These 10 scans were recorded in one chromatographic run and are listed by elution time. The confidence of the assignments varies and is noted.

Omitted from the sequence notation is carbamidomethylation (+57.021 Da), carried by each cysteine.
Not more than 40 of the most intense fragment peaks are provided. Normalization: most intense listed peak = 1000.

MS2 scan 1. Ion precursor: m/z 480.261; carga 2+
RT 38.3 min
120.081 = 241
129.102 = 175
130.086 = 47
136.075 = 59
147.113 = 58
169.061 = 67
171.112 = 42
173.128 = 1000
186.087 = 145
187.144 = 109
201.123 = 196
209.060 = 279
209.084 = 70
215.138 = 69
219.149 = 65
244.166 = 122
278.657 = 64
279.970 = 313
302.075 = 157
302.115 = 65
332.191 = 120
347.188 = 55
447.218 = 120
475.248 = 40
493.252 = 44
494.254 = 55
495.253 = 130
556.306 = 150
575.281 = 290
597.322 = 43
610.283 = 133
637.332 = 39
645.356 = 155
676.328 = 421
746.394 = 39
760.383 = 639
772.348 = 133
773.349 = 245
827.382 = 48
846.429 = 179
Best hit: IGITGAN(+0.98)GAGK
How sure: 98%
PTMs: deamidation on N7
Intensity explained: 23%
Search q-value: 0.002
From protein: ABC transporter ATP-binding protein (BSQ49_06340, A0A3Q8CXK8)
Precursor neutral mass: 958.507 Da
Matched peaks: y1-H2O (129.102), y1-NH3 (130.086), y1 (147.113), b2 (171.112), y4 (332.191), y5 (447.218), y7 (575.281), y8 (676.328), y10 (846.429)

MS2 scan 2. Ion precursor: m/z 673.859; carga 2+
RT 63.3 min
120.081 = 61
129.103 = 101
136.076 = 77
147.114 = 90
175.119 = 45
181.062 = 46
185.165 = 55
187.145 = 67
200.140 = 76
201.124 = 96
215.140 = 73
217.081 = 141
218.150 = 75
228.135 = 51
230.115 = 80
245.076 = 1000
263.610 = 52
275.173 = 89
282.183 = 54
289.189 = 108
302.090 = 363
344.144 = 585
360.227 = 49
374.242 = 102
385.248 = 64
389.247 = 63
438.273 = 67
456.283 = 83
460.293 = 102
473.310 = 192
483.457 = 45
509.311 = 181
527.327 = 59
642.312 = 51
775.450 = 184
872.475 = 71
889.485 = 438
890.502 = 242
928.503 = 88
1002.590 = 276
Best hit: DEVINAMLANKK with an M+1 precursor
How sure: 99%
PTMs: none
Intensity explained: 56%
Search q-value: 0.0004
From protein: Carboxypeptidase (BSQ49_07200, A0A3S6QPQ1)
Precursor neutral mass: 1345.703 Da (M+1 peak)
Matched peaks: y1-H2O (129.103), y1 (147.114), internal IN-CO (200.140), a2 (217.081), internal IN (228.135), b2 (245.076), b3 (344.144), y3 (389.247), y4 (460.293), b6 (642.312), y7 (775.450), y8-NH3 (872.475), y8 (889.485), y9 (1002.590)

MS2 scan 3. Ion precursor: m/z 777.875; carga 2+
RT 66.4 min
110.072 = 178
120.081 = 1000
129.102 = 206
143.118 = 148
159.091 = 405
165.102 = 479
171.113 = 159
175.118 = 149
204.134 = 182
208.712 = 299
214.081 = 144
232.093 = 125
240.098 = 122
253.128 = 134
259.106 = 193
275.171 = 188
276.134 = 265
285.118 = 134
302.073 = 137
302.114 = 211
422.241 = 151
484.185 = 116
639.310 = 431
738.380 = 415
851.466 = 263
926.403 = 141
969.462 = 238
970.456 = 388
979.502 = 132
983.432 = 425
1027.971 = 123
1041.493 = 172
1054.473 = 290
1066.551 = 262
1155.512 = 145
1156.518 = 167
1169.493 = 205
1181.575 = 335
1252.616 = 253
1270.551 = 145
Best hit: IGLN(+0.98)DASETTEFAGK with an M+1 precursor
How sure: 80%
Precursor neutral mass: 1553.735 Da (M+1 peak)
Matched peaks: imm F (120.081), y1-H2O (129.102), a2 (143.118), b2 (171.113), y2 (204.134), y3 (275.171), internal FAG (276.134), y4 (422.241), y9 (969.462), y11 (1155.512), y11 M+1 (1156.518), y12 (1270.551)

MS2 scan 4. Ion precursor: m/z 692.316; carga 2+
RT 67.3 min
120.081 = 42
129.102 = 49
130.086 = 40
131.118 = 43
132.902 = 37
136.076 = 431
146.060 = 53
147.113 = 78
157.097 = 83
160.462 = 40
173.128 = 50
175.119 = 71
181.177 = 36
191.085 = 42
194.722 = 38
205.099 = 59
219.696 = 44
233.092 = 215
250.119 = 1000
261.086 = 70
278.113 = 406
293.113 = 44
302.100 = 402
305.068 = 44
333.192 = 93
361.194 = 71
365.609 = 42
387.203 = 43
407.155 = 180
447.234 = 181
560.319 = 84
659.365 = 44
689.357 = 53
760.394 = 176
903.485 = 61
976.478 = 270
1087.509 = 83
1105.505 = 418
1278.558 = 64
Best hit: NYEDTAELNWK with an M+1 precursor
How sure: 99%
PTMs: none
Intensity explained: 69%
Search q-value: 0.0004
From protein: DUF2207 domain-containing protein (BSQ49_08950, A0A3Q8CYE4)
Precursor neutral mass: 1382.617 Da (M+1 peak)
Matched peaks: y1-H2O (129.102), y1-NH3 (130.086), imm Y (136.076), y1 (147.113), a2 (250.119), b2-NH3 (261.086), b2 (278.113), internal YE (293.113), y2 (333.192), b3 (407.155), y3 (447.234), y4 (560.319), y5 (689.357), y6 (760.394), y8 (976.478), y9-H2O (1087.509), y9 (1105.505)

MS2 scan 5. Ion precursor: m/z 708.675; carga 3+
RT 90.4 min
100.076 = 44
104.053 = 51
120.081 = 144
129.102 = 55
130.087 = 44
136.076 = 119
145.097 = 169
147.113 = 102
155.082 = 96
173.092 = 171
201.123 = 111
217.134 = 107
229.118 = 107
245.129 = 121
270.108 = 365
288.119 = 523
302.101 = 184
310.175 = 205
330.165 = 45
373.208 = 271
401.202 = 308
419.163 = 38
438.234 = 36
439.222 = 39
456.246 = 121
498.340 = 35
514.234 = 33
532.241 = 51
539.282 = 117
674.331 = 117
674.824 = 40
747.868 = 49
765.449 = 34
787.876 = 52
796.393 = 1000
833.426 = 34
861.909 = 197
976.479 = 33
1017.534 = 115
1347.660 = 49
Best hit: ATDLMPFSNEHDLLTQYK with an M+1 precursor
How sure: 99%
PTMs: none
Intensity explained: 88%
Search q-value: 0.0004
From protein: Uncharacterized protein (BSQ49_12225, A0A3S6QSM8)
Precursor neutral mass: 2123.003 Da (M+1 peak)
Matched peaks: imm M (104.053), imm F (120.081), y1-H2O (129.102), y1-NH3 (130.087), imm Y (136.076), a2 (145.097), y1 (147.113), b2-H2O (155.082), b2 (173.092), internal DL-CO (201.123), internal DL (229.118), internal LM (245.129), b3-H2O (270.108), b3 (288.119), y2 (310.175), internal TDL (330.165), a4 (373.208), b4 (401.202), y3 (438.234), b5-H2O (514.234), b5 (532.241), y4 (539.282), y11++ (674.331), y12++ (747.868), y6 (765.449), y13-NH3++ (787.876), y13++ (796.393), y14++ (861.909), y8 (1017.534), y11 (1347.660)

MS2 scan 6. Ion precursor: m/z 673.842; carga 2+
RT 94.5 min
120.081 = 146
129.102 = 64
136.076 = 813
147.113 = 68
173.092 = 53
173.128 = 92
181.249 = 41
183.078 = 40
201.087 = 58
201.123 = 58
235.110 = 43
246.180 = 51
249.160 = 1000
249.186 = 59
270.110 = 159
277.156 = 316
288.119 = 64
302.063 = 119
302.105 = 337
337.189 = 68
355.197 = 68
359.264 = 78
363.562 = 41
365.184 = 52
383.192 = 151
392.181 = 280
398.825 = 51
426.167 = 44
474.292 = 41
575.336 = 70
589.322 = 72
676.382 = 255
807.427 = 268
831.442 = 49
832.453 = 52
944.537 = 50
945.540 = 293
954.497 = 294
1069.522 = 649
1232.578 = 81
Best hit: LYDFMTSELVK with an M+1 precursor
How sure: 99%
PTMs: none
Intensity explained: 68%
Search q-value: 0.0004
From protein: Flagellar secretion chaperone FliS (BSQ49_10755, A0A3Q8CAB4)
Precursor neutral mass: 1345.669 Da (M+1 peak)
Matched peaks: imm F (120.081), y1-H2O (129.102), imm Y (136.076), y1 (147.113), y2 (246.180), a2 (249.160), b2 (277.156), y3 (359.264), b3 (392.181), internal YDF (426.167), y5 (575.336), y6 (676.382), y7 (807.427), y8 (954.497), y9 (1069.522), y10 (1232.578)

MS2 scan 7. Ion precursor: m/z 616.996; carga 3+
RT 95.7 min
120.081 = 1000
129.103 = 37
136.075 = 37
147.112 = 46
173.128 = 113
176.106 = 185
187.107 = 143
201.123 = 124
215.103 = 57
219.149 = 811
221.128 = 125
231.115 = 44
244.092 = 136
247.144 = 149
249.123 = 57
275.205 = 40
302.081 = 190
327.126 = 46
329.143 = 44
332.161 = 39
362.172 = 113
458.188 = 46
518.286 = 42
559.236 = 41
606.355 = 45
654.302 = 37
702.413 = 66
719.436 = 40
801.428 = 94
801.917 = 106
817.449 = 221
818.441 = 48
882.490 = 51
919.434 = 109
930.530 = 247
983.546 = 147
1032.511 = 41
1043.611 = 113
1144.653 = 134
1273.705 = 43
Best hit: FVDVNETIIDALNEKK with an M+1 precursor
How sure: 95%
PTMs: none
Intensity explained: 69%
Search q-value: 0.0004
From protein: Mannitol-1-phosphate 5-dehydrogenase (mtlD, A0A3S6QWV4)
Precursor neutral mass: 1847.966 Da (M+1 peak)
Matched peaks: imm F (120.081), y1-H2O (129.103), y1 (147.112), internal VD-CO (187.107), internal VD (215.103), a2 (219.149), internal NE (244.092), b2 (247.144), y2 (275.205), internal DVN (329.143), b3 (362.172), internal DVNE (458.188), y4 (518.286), y6 (702.413), y14++ (801.428), y7 (817.449), y8 (930.530), y9 (1043.611), y10 (1144.653), y11 (1273.705)

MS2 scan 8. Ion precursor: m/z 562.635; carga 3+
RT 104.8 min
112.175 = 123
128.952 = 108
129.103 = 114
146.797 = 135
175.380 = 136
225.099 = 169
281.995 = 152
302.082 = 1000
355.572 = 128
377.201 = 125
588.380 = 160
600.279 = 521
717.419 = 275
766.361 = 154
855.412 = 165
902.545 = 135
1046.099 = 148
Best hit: SHVEFPSAIEQLLSK with an M+1 precursor
How sure: 90%
PTMs: none
Intensity explained: 42%
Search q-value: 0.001
From protein: Threonine synthase (BSQ49_00340, A0A3S6QLX5)
Precursor neutral mass: 1684.883 Da (M+1 peak)
Matched peaks: y1-H2O (129.103), b2 (225.099), y5 (588.380), b5 (600.279), y6 (717.419), b7-H2O (766.361), b8 (855.412)

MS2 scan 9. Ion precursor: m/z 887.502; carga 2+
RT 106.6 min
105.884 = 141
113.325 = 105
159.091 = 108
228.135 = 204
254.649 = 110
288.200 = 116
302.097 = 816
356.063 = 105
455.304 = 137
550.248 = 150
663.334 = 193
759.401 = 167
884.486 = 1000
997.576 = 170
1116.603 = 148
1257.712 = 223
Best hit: IDSSLFLIPEQGVLNK with an M+1 precursor
How sure: 90%
PTMs: none
Intensity explained: 46%
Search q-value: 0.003
Precursor neutral mass: 1772.989 Da (M+1 peak)
Matched peaks: internal LN (228.135), b6 (663.334), y8 (884.486), y9 (997.576), y11 (1257.712)

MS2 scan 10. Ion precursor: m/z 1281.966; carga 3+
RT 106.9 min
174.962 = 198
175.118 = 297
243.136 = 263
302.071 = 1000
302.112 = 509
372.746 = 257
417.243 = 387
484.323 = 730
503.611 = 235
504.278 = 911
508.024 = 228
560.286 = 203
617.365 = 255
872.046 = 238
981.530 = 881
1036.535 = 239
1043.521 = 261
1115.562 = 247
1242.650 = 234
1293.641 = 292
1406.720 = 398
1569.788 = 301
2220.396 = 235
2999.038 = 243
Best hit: KVNSMNQQIAQEWQGQAFNAYLEQYQQLSGNVK with an M+1 precursor
How sure: 80%
Precursor neutral mass: 3842.876 Da (M+1 peak)
Matched peaks: y4 (417.243), y5 (504.278), b5 (560.286), y6 (617.365), y9 (1036.535), b9 (1043.521), b11 (1242.650), y11 (1293.641), y12 (1406.720), y13 (1569.788)

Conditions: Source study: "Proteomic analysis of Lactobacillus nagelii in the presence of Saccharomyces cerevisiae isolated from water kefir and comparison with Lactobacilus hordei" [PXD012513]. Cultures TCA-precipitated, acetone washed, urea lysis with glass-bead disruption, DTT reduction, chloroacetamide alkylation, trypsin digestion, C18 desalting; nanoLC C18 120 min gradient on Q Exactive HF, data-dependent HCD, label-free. The sample: organism: Liquorilactobacillus hordei; strain: TMW 1.1822; material: whole culture cells; treatment: none (single culture); time: 10 hour; medium: water kefir medium. Digest: trypsin. Spectra from Q Exactive HF, fragmentation method HCD.